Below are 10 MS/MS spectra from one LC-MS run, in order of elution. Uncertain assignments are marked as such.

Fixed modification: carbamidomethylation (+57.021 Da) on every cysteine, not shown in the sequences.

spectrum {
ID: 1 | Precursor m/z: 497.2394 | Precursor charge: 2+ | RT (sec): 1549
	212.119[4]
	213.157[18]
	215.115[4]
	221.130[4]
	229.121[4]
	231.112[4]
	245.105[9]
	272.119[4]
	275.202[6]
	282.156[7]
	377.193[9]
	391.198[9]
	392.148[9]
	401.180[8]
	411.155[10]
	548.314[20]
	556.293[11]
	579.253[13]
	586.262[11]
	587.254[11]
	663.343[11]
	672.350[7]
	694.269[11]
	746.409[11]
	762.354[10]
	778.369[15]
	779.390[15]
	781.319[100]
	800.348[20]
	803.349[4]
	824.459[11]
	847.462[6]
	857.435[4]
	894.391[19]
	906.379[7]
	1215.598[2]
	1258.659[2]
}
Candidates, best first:
1. VLSDSDMAR (0.99)
Mods: none
Intensity explained: 39%
Backbone bonds with an ion: 5 of 8
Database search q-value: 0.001
Measured neutral mass: 992.464 Da
Identified fragments: 781.319: y7, 894.391: y8, 213.157: b2, 579.253: y5, 694.269: y6, 377.193: y3

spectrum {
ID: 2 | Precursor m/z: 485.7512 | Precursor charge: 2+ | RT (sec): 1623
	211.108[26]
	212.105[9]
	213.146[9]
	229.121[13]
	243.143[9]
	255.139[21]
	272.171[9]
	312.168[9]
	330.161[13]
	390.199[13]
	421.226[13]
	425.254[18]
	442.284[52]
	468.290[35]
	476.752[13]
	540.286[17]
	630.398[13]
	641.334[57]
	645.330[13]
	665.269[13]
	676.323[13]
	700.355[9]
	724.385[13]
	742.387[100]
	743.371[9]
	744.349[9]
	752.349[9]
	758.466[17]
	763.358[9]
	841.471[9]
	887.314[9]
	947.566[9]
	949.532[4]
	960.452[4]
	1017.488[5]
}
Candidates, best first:
1. (ac)-SVTTDHIR (0.99)
Mods: acetylation on the N-terminus
Intensity explained: 49%
Backbone bonds with an ion: 5 of 7
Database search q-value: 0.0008
Protein's organism: Oncorhynchus mykiss
Measured neutral mass: 969.488 Da
Identified fragments: 742.387: y6, 641.334: y5, 211.108: b2-H2O, 425.254: y3, 540.286: y4, 330.161: b3, 229.121: b2, 421.226: y7(2+), 476.752: p-H2O(2+), 724.385: y6-H2O, 312.168: y5-H2O(2+)

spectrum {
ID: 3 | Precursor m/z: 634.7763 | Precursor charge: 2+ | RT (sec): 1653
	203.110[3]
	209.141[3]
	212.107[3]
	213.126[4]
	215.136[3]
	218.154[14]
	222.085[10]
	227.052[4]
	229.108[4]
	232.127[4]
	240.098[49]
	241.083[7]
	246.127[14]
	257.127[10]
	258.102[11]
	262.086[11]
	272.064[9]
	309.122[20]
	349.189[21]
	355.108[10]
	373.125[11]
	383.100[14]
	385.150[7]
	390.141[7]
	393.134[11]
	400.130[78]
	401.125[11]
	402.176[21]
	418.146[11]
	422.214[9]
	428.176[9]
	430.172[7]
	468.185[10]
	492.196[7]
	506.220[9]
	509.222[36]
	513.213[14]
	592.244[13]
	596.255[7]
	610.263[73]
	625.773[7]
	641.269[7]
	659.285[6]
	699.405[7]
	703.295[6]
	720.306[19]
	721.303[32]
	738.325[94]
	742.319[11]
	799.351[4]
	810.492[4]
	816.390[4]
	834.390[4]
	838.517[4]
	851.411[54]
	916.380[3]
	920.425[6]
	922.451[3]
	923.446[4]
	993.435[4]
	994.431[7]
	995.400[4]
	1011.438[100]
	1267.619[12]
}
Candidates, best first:
1. EQCLQTCMAK (0.99)
Mods: only the fixed ones
Intensity explained: 68%
Backbone bonds with an ion: 6 of 9
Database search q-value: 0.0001
Protein's organism: Oncorhynchus mykiss
Measured neutral mass: 1267.538 Da
Identified fragments: 1011.438: y8, 738.325: y6, 400.130: b3-H2O, 610.263: y5, 851.411: y7, 240.098: b2-H2O, 509.222: y4, 721.303: y6-NH3, 349.189: y3, 720.306: y6-H2O, 513.213: b4-H2O, 262.086: int TC, 418.146: b3, 742.319: b6-H2O, 506.220: y8(2+), 641.269: b5-H2O, 390.141: a3, 241.083: b2-NH3, 492.196: y4-NH3, 625.773: p-H2O(2+), 994.431: y8-NH3, 659.285: b5, 993.435: y8-H2O, 834.390: y7-NH3

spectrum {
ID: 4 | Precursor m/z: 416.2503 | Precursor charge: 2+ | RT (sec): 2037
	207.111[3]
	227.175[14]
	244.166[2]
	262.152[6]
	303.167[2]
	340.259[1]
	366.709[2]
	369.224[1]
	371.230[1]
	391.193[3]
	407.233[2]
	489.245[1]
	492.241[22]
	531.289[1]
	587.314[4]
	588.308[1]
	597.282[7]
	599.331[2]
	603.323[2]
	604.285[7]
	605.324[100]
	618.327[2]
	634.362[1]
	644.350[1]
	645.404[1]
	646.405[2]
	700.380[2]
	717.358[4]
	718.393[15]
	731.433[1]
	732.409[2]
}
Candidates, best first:
1. LILTESR (0.80)
2. ILLTESR (0.15)
Measured neutral mass: 830.486 Da
Identified fragments, assuming the first: 605.324: y5, 492.241: y4, 227.175: b2, 262.152: y2, 587.314: y5-H2O, 391.193: y3, 303.167: y5(2+), 340.259: b3

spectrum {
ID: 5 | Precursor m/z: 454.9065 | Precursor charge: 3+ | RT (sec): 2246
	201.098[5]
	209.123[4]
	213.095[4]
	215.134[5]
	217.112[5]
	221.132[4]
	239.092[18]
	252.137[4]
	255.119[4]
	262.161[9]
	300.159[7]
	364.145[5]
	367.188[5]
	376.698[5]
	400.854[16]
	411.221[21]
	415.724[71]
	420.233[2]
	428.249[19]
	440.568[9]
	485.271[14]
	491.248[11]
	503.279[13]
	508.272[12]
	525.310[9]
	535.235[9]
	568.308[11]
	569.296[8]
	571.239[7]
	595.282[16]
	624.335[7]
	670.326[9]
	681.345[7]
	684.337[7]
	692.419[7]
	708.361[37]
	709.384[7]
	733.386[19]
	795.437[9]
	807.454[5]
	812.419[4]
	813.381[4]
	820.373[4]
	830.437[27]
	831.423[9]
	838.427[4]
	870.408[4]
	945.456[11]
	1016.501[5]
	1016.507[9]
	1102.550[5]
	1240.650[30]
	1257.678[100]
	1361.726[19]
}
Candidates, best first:
1. QFGSLPVTTEQR (0.85)
2. other (0.15)
Mods: none
Intensity explained: 19%
Backbone bonds with an ion: 3 of 11
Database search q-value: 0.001
Measured neutral mass: 1361.698 Da
Identified fragments: 415.724: y7(2+), 830.437: b8, 733.386: y6, 367.188: y6(2+), 812.419: b8-H2O

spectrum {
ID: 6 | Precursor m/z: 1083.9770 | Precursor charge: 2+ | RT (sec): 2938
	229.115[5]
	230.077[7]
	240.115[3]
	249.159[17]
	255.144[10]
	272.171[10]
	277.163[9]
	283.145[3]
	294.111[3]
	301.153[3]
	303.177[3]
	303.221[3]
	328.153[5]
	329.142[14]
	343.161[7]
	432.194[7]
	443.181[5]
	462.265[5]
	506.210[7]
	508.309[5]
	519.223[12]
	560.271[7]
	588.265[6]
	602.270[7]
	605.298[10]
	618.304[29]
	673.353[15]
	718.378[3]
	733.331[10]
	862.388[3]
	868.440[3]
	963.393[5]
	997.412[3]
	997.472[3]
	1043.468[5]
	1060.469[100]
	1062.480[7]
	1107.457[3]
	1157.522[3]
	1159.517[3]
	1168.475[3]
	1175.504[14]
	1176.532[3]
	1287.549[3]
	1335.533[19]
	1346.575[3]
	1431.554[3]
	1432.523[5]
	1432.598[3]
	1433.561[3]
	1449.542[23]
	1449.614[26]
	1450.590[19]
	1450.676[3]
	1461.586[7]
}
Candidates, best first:
1. IYIDNVNCDPTEDVSCPR (0.90)
Mods: only the fixed ones
Intensity explained: 47%
Backbone bonds with an ion: 7 of 17
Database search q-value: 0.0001
Measured neutral mass: 2165.939 Da
Identified fragments: 1060.469: y9, 618.304: y5, 1335.533: y11, 249.159: a2, 1175.504: y10, 255.144: y2-NH3, 272.171: y2, 733.331: y6, 230.077: int DN, 343.161: int IDN, 443.181: int DPTE, 328.153: int PTE, 718.378: b6, 1431.554: y12-H2O

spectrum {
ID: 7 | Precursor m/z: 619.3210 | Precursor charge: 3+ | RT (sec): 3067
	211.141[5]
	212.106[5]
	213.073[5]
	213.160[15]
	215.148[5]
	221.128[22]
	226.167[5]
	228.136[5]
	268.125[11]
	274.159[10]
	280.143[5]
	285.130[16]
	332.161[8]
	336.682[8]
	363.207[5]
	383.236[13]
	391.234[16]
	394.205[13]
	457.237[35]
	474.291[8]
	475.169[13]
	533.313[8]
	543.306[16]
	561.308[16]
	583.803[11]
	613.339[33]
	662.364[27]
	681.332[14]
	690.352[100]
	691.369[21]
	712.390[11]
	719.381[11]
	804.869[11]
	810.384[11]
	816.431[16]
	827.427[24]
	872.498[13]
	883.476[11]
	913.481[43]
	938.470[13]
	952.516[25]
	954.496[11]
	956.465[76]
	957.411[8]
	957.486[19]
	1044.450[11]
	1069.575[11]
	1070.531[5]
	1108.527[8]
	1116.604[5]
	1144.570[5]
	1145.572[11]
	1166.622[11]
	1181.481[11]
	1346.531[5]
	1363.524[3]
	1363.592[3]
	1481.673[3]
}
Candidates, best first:
1. RFLGSEPIEDVTEHVK (0.99)
Mods: none
Intensity explained: 48%
Backbone bonds with an ion: 9 of 15
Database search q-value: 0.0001
Protein's organism: Oncorhynchus mykiss
Measured neutral mass: 1854.941 Da
Identified fragments: 690.352: b6, 956.465: y8, 613.339: y5, 662.364: a6, 827.427: y7, 543.306: b5-H2O, 561.308: b5, 938.470: y8-H2O, 383.236: y3, 394.205: b7(2+), 1166.622: y10, 583.803: y10(2+), 712.390: y6, 810.384: y7-NH3, 883.476: b8-NH3, 336.682: b6-H2O(2+), 474.291: b4, 533.313: a5, 1144.570: b10

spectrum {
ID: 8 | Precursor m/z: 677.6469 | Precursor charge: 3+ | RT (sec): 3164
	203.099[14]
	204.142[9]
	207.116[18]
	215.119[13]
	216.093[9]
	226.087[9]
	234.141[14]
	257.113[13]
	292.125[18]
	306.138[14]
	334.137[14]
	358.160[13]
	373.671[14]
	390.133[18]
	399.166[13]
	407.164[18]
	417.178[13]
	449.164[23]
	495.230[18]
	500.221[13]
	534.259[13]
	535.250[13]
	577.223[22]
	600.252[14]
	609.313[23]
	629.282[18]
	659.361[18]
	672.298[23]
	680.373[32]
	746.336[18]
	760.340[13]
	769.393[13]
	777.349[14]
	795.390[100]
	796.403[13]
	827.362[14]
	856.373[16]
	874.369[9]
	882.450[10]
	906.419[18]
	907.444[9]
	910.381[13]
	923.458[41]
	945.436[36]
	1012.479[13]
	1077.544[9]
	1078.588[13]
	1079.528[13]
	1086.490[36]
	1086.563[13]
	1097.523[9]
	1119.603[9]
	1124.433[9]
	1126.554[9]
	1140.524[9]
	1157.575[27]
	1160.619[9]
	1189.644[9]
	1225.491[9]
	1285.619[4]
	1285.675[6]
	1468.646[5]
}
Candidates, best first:
1. TTVDNSQQAYQDAFDISK (0.90)
Mods: none
Intensity explained: 38%
Backbone bonds with an ion: 8 of 17
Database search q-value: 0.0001
Measured neutral mass: 2029.919 Da
Identified fragments: 795.390: y7, 923.458: y8, 1086.490: y9, 945.436: b9, 680.373: y6, 609.313: y5, 906.419: y8-NH3, 746.336: b7, 856.373: b8-H2O, 600.252: b6-H2O, 203.099: b2, 234.141: y2, 535.250: y9-NH3(2+), 1140.524: y10-NH3, 1285.619: y11

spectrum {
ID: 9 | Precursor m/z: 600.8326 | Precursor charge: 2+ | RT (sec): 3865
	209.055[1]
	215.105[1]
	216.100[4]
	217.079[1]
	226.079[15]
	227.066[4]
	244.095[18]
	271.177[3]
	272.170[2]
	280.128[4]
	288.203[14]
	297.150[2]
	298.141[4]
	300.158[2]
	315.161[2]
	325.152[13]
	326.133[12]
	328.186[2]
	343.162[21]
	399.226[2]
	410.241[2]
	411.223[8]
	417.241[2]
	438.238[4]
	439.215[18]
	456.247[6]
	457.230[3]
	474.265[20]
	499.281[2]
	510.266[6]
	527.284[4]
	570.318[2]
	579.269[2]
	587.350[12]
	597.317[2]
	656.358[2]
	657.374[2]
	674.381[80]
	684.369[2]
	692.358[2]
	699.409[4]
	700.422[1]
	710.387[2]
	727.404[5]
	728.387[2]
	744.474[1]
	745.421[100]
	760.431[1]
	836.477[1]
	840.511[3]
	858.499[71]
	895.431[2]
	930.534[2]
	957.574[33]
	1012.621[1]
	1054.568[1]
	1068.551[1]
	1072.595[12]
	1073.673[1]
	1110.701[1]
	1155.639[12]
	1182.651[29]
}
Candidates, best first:
1. QDVLASLGELR (0.99)
Mods: none
Intensity explained: 83%
Backbone bonds with an ion: 9 of 10
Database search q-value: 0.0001
Measured neutral mass: 1199.651 Da
Identified fragments: 745.421: y7, 674.381: y6, 858.499: y8, 957.574: y9, 343.162: b3, 474.265: y4, 244.095: b2, 439.215: b4-NH3, 226.079: b2-H2O, 288.203: y2, 325.152: b3-H2O, 587.350: y5, 1072.595: y10, 326.133: b3-NH3, 456.247: b4, 510.266: b5-NH3, 727.404: b7, 227.066: b2-NH3, 438.238: b4-H2O, 699.409: a7, 527.284: b5, 216.100: a2, 271.177: y2-NH3, 728.387: y7-NH3, 399.226: int DVLA, 328.186: int DVL, 300.158: int LGE, 417.241: y3, 315.161: a3, 570.318: y5-NH3, 215.105: int DV

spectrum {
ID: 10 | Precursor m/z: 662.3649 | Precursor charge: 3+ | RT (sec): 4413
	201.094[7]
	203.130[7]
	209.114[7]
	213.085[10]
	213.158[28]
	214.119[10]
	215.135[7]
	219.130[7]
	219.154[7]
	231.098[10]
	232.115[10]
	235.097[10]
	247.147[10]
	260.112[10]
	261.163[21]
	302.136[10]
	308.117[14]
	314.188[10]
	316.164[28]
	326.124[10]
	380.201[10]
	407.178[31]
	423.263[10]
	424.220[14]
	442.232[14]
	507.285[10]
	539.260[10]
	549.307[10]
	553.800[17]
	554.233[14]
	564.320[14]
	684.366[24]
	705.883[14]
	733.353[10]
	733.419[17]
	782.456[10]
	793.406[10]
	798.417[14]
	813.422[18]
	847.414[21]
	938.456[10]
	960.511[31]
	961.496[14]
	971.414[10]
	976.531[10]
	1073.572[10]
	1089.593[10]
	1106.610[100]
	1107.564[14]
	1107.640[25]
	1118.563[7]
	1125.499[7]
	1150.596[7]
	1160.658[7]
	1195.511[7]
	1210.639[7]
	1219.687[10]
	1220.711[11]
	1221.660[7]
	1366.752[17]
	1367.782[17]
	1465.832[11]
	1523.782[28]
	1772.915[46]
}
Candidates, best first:
1. VIFCVFLPTDKELYLK (0.99)
Mods: only the fixed ones
Intensity explained: 31%
Backbone bonds with an ion: 8 of 15
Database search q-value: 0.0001
Measured neutral mass: 1984.073 Da
Identified fragments: 1106.610: y9, 1772.915: y14, 213.158: b2, 813.422: y13(2+), 553.800: y9(2+), 733.419: y12(2+), 1366.752: y11, 1465.832: y12, 423.263: y3, 976.531: b8, 1089.593: y9-NH3, 1219.687: y10

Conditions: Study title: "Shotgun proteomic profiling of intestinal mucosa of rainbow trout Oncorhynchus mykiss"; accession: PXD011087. The biological source of the sample is Oncorhynchus mykiss. Sample details: material: posterior intestinal mucosa; treatment: mock exposure (sterile tryptic soya broth); time: 3 days post exposure; extract: FASP tryptic digest. Proteins were subjected to digestion with trypsin. Instrument | TripleTOF 5600.